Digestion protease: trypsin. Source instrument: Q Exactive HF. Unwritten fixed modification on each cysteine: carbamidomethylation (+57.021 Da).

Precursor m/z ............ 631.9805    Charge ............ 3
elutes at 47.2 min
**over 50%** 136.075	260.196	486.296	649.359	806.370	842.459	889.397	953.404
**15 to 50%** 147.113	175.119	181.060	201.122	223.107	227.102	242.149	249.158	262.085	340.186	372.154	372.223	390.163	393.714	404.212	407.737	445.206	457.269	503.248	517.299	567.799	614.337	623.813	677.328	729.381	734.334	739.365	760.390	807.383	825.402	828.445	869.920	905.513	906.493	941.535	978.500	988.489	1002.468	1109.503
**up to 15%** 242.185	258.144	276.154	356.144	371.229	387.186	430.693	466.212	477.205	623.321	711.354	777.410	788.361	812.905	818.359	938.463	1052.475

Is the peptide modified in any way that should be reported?
Yes, namely oxidation on M9.

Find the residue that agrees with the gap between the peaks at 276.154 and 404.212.
The two peaks differ by 128.058; this matches glutamine (Q), residue mass 128.059.

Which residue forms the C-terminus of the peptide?
K, lysine.

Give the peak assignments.
ion	m/z
y1+	147.11
y2+	276.15
y3+	404.21
y4+	517.30
y5+	677.33
y6+	806.37
y7+	953.40
y7++	477.21
y8+	1052.48
b6+	729.38
b7+	842.46
b8+	941.54
y2-H2O+	258.14
y3-NH3+	387.19
y6-H2O+	788.36
y7-CH4SO++	445.21
int(KEI)	371.23

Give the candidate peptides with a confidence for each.
  KKEIDDLVM[+15.9949]ECLQEK - firm

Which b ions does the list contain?
b6, b7 and b8.